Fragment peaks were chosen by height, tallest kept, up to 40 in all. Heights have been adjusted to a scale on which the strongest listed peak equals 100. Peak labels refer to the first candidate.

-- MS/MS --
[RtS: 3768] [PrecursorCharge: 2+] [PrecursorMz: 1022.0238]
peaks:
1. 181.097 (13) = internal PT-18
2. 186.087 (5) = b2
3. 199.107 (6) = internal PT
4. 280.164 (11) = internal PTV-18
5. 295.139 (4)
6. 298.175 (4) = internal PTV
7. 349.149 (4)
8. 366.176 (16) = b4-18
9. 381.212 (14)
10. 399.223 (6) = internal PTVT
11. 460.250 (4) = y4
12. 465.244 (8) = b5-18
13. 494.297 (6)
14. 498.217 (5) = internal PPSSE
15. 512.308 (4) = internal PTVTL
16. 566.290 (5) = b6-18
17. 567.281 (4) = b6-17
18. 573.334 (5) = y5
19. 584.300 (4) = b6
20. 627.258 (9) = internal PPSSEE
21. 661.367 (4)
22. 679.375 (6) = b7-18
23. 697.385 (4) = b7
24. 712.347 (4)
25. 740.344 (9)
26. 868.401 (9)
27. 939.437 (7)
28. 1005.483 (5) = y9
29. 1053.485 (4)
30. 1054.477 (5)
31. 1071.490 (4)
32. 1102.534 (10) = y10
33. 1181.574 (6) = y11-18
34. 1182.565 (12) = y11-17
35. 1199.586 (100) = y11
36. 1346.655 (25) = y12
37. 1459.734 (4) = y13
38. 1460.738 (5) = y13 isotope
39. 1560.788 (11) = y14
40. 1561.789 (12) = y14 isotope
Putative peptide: ANPTVTLFPPSSEELQANK - confident, 99%
PTMs: none | Molecular formula: C90H143N23O31 | Monoisotopic mass: 2042.0320 Da

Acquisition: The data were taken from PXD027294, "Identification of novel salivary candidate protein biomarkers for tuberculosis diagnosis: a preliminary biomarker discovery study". Source organism: Homo sapiens. Sample details: material: saliva. Protein cleavage by trypsin. Instrument used: Q Exactive. Fragmentation used: HCD.